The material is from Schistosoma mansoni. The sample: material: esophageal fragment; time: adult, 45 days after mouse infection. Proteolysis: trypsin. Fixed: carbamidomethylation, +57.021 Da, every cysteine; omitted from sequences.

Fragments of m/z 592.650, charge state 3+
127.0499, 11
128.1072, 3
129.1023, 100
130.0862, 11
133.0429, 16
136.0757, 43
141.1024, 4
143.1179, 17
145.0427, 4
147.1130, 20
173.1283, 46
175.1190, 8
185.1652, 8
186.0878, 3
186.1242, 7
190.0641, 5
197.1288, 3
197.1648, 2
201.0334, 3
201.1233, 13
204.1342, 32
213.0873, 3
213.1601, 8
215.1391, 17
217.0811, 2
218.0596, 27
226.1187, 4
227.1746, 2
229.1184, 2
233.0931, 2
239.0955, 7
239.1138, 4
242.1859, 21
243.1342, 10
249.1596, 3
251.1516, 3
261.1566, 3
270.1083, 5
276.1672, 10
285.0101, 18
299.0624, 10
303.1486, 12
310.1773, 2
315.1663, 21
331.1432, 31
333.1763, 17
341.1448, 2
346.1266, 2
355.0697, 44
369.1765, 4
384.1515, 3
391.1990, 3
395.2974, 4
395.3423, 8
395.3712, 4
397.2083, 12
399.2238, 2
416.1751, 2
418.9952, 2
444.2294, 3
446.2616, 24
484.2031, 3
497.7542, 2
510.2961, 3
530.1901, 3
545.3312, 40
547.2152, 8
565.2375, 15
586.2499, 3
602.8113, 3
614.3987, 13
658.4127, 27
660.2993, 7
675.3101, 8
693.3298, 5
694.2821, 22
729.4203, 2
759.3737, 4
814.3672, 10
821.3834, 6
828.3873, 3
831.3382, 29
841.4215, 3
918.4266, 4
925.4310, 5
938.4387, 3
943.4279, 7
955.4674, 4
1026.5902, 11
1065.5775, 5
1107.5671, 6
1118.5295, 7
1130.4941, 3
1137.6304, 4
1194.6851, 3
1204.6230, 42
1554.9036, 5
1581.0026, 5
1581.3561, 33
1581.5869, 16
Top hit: CGILKPGDNYIVLEGK
Posterior probability: 99%
Theoretical neutral mass: 1774.9288 Da
Intensity explained: 48%
Cleavages seen: 13 of 15
Protein match: Calcium-transporting ATPase (A0A5K4FAG2)
Position in protein: 763-778
Protein's organism: Schistosoma mansoni
Order not shown by the fragments: C1-G2, G7-D8
Ion assignments:
129.1023  y1-H2O
130.0862  y1-NH3
133.0429  a1
136.0757  Imm-Y
147.1130  y1
186.1242  y2-H2O
190.0641  a2
204.1342  y2
218.0596  b2
270.1083  int(PGD)
303.1486  a3
315.1663  y3-H2O
331.1432  b3
333.1763  y3
384.1515  int(PGDN)
391.1990  int(NYI)
399.2238  int(VLEG)
444.2294  b4
446.2616  y4
545.3312  y5
547.2152  int(PGDNY)
602.8113  y11²⁺
658.4127  y6
660.2993  int(PGDNYI)
841.4215  b8
938.4387  b9-NH3
955.4674  b9
1107.5671  y10
1118.5295  b10
1204.6230  y11
Further peaks fit a co-eluting peptide: LEAERDNLDSTLKDTEDALHECETR/5 at m/z 592.88, with y1 175.1190, b2 243.1342, y2 276.1672, y4 565.2375, y5 694.2821, b7 828.3873, y6 831.3382, y9 1130.4941